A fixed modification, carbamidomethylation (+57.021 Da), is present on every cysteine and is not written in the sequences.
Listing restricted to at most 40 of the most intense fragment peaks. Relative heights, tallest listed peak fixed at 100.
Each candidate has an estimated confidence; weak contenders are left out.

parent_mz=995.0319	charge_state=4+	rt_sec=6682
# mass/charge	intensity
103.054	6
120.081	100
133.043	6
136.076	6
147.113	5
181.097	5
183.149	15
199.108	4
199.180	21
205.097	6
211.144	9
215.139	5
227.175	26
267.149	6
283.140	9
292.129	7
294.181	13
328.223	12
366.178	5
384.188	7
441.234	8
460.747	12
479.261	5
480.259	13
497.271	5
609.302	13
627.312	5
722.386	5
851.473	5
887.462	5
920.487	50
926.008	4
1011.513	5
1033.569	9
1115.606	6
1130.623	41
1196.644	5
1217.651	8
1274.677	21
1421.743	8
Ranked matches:
1. ILTPANTLYQVIANRPALLDCAFFGSPLPTIEWFK, fairly high, 90%
Modified residues: only the fixed ones
Chemical formula: C188H286N44O49S
Mass error: +0.6 ppm
Explained intensity: 92%
Bonds covered: 14 of 34
Measured neutral mass: 3976.098 Da
Order not fixed by the main ion series: P4-Q10, V11-F23, P29-T30
Peak assignments: 147.113 = y1, 294.181 = y2, 480.259 = y3, 609.302 = y4, 722.386 = y5, 920.487 = y7, 460.747 = y7^2, 1033.569 = y8, 1130.623 = y9, 1217.651 = y10, 1274.677 = y11, 1421.743 = y12, 227.175 = b2, 328.223 = b3, 1115.606 = b10, 199.180 = a2, 181.097 = int. TP-H2O, 183.149 = int. PL-CO, 199.108 = int. TP, 205.097 = int. FG, 211.144 = int. PL, 215.139 = int. LT, 283.140 = int. PAN, 292.129 = int. YQ, 366.178 = int. AFF, 384.188 = int. TPAN, 441.234 = int. PTIE, 497.271 = int. PANTL, 627.312 = int. PTIEW, 120.081 = Imm-F, 133.043 = Imm-C(cam), 136.076 = Imm-Y

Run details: Species: Homo sapiens. Ion dissociation was performed by HCD.